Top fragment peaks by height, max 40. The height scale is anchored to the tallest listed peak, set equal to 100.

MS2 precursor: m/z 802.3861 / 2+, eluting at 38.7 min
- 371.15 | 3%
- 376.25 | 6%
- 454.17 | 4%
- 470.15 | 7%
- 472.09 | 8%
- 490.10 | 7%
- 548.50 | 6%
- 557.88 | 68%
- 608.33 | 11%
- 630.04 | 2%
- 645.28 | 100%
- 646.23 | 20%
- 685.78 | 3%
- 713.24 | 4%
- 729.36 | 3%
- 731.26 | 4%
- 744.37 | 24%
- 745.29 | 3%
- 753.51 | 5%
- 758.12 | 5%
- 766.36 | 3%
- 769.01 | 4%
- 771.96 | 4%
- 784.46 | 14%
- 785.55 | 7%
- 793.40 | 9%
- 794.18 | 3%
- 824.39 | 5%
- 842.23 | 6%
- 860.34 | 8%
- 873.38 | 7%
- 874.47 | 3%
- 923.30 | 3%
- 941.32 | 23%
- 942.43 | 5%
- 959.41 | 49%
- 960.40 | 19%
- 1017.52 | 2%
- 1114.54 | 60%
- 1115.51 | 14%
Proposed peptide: SGDETPGSEVPGDK(tmt) (confidence 99%)
PTMs: a TMT 6/10/11-plex tag on K14; Molecular formula: C63[13C]4H107N16[15N]O28; Precursor error: +0.0 ppm; Matched intensity: 81%; Cleavages seen: 7 of 13; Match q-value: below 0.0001; Species: Homo sapiens; Order not shown by the fragments: S1-E4, G7-S8, P11-D13
Annotation: 645.28 is y4, 557.88 is y9++, 1114.54 is y9, 959.41 is b10, 744.37 is y5, 941.32 is b10-H2O, 646.23 is y4 M+1, 1115.51 is y9 M+1, 608.33 is y10++, 793.40 is parent-H2O++, 472.09 is b5-H2O, 860.34 is b9, 490.10 is b5, 873.38 is y6, 376.25 is y1, 842.23 is b9-H2O, 713.24 is b8-H2O, 731.26 is b8, 371.15 is b4-H2O, 874.47 is y6 M+1, 745.29 is y5 M+1, 1017.52 is y8

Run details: Species: Homo sapiens. The sample: strain: SH-SY5Y; material: cell lysate; extract: streptavidin enrichment of probe-labelled proteins. Proteins were digested with trypsin. Measured on Orbitrap Fusion Lumos (CID). MS2 resolution: low (0.5 m/z tolerance).